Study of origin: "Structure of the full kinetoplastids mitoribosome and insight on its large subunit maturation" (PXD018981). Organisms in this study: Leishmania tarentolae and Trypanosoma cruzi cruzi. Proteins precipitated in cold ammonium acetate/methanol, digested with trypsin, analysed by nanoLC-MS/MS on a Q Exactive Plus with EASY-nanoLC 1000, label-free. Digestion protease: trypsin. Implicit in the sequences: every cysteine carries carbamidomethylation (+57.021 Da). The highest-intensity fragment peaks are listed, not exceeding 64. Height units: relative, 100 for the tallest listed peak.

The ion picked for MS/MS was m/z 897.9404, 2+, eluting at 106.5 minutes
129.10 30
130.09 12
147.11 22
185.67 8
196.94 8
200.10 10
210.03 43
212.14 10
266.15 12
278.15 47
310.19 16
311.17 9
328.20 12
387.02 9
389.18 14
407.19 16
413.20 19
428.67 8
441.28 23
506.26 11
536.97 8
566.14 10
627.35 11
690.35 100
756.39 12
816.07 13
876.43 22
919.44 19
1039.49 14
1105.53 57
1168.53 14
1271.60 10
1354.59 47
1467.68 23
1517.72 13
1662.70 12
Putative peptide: KAQLGEEYWPSVEMK
Chance of being right: 99%
Modifications: none; Elemental formula: C81H123N19O25S; Theoretical neutral mass: 1793.8658 Da; Explained intensity: 79%; Cleavages seen: 9 of 14; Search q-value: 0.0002; Neutral mass: 1793.866 Da; Order taken from the database: K1-Q3, G5-E6, P10-V12
Labelled peaks: 129.10: y1-H2O; 130.09: y1-NH3; 147.11: y1; 200.10: AQ internal; 278.15: y2; 310.19: b3-H2O; 311.17: b3-NH3; 328.20: b3; 389.18: y3-H2O; 407.19: y3; 413.20: PSVE internal; 441.28: b4; 627.35: b6; 690.35: y6; 756.39: b7; 876.43: y7; 919.44: b8; 1039.49: y8; 1105.53: b9; 1168.53: y9; 1271.60: b11-H2O; 1354.59: y11; 1467.68: y12; 1517.72: b13